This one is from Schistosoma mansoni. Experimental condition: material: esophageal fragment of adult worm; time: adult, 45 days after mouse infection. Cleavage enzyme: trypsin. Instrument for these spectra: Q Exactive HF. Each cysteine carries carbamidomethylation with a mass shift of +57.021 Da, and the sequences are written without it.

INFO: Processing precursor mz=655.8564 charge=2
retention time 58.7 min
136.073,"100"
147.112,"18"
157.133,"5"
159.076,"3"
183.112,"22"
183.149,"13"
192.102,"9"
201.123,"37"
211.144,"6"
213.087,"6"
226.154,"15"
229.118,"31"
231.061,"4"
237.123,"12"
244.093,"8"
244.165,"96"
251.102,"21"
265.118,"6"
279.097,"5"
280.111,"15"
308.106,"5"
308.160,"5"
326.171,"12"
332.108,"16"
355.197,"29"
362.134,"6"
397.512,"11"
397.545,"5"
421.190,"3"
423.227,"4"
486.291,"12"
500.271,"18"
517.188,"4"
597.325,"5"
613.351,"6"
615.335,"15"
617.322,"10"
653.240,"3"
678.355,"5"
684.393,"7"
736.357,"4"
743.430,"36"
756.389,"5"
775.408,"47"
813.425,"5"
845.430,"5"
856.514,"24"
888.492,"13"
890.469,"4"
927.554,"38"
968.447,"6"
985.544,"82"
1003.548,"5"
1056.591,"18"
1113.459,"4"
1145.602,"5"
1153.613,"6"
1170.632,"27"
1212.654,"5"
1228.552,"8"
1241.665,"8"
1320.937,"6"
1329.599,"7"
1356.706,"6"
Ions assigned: 678.355 y(6) | 775.408 y(7) +P | 888.492 y(8) +L | 985.544 y(9) +P | 213.087 b(2) +DP | 326.171 b(3) +L | 423.227 b(4) +P | 308.160 b(3)-H2O
Rank 1: DPLPLPPSVGYR - probable, 90%
Precursor mass error: -3.7 ppm
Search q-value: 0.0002
From protein: Putative rna binding motif protein 4,lark (G4V7B4)
Observed mass: 1309.698 Da
Order taken from the database: D1-P2, P7-R12
Likely co-fragmented peptide: LDYTDDANEAIKEIEPK [z=3] - 147.112 y(1) | 229.118 b(2) | 244.165 y(2) | 486.291 y(4) | 615.335 y(5) | 743.430 y(6) | 856.514 y(7) | 927.554 y(8) | 1056.591 y(9) | 1170.632 y(10) | 1241.665 y(11) | 1356.706 y(12)